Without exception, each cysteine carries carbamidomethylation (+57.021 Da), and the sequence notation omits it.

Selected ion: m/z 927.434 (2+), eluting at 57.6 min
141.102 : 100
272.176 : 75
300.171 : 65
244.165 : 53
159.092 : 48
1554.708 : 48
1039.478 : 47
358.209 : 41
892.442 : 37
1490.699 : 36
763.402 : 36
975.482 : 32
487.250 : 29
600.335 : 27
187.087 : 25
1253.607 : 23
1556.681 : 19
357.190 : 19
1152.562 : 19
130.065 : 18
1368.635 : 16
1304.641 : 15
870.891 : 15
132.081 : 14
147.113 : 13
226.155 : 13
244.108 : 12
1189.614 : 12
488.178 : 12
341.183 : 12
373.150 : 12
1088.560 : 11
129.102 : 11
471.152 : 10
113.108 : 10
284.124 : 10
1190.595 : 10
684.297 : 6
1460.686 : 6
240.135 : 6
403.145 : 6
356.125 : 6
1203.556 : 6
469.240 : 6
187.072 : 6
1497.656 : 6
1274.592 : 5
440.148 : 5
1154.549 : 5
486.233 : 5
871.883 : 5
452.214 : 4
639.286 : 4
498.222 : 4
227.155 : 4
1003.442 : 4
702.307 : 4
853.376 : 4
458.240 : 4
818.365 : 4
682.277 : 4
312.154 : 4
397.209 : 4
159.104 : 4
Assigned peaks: 147.11 = y1, 244.17 = y2, 358.21 = y3, 487.25 = y4, 600.34 = y5, 763.40 = y6, 892.44 = y7, 1039.48 = y8, 1152.56 = y9, 1253.61 = y10, 1368.64 = y11, 1554.71 = y13, 870.89 = y14++, 300.17 = b2, 357.19 = b3, 486.23 = b4, 702.31 = b6, 129.10 = y1-H2O, 226.16 = y2-H2O, 341.18 = y3-NH3, 469.24 = y4-H2O, 975.48 = y8-CH4SO, 1088.56 = y9-CH4SO, 1189.61 = y10-CH4SO, 1304.64 = y11-CH4SO, 1490.70 = y13-CH4SO, 684.30 = b6-H2O, 272.18 = a2, 458.24 = a4, 187.07 = internal GE, 244.11 = internal WG, 373.15 = internal WGE, 403.15 = internal GEDT, 440.15 = internal M(ox)EY, 488.18 = internal WGED, 159.09 = Imm-W
Ranked matches: {"IWGEDTLM(ox)EYLENPK": "firm, 99%"}
Molecular formula: C83H124N18O28S | Calculated monoisotopic mass: 1852.8553 Da | Explained intensity: 73% | Cleavages seen: 14 of 14 | Source protein: Cytochrome c (CYCS, P99999) | Position in protein: 59-73 | Protein's organism: Homo sapiens | Measured neutral mass: 1852.853 Da

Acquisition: Source organism: Homo sapiens. Fragmentation used: HCD.